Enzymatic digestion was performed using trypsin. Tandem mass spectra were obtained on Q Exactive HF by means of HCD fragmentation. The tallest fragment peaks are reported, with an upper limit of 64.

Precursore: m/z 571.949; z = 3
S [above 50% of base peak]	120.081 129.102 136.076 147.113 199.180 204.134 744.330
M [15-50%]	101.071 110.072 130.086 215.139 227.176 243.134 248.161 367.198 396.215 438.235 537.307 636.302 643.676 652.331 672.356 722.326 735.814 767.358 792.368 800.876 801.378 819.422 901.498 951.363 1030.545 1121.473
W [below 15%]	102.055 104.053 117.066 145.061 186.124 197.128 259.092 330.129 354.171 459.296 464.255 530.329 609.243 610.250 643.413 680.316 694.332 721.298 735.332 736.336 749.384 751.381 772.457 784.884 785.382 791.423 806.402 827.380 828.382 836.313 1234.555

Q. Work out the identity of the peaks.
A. 101.071 imm. Q, 102.055 imm. E, 120.081 imm. F, 129.102 y1-H2O, 130.086 y1-NH3, 136.076 imm. Y, 147.113 y1, 186.124 y2-H2O, 199.180 a2, 204.134 y2, 215.139 internal IE-CO, 227.176 b2, 243.134 internal IE, 330.129 internal DDV, 367.198 y3, 438.235 y4, 537.307 y5, 652.331 y6, 672.356 b6, 735.332 y13-H2O^2+, 735.814 y13-NH3^2+, 744.330 y13^2+, 767.358 y7, 791.423 a7, 792.368 y14-NH3^2+, 800.876 y14^2+, 801.378 y14^2+ M+1, 819.422 b7

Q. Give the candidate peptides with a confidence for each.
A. LIERCGFQDDVAYGK [confident, 99%]